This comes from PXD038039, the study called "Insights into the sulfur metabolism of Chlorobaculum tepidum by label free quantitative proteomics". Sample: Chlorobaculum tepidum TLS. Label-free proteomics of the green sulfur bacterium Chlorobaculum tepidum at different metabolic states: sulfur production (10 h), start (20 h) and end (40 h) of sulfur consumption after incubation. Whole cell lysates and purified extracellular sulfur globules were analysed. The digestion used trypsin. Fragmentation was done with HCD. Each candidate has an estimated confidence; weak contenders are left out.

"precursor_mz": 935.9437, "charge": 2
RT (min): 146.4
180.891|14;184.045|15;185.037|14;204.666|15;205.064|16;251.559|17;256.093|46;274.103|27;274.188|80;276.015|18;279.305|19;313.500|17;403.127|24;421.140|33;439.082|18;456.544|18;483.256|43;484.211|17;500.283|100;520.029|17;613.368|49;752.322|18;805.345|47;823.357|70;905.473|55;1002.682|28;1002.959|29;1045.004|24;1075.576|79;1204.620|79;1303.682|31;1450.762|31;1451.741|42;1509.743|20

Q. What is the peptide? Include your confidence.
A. {"DTGM[Oxidation]FVEGIYEIPEVR": "99%"}

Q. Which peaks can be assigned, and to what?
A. 274.188 y2+, 500.283 y4+, 613.368 y5+, 905.473 y7+, 1075.576 y9+, 1204.620 y10+, 1303.682 y11+, 1450.762 y12+, 274.103 b3+, 421.140 b4+, 483.256 y4-NH3+, 256.093 b3-H2O+, 403.127 b4-H2O+, 205.064 internal-GM[Oxidation]

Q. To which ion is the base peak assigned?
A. m/z 500.283: y4+, the last 4 residues (PEVR), charge 1+.

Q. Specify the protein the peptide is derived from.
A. Phosphofructokinase (pfk-1, Q8KC23), residues 286 to 301.

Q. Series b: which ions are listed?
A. b3 and b4.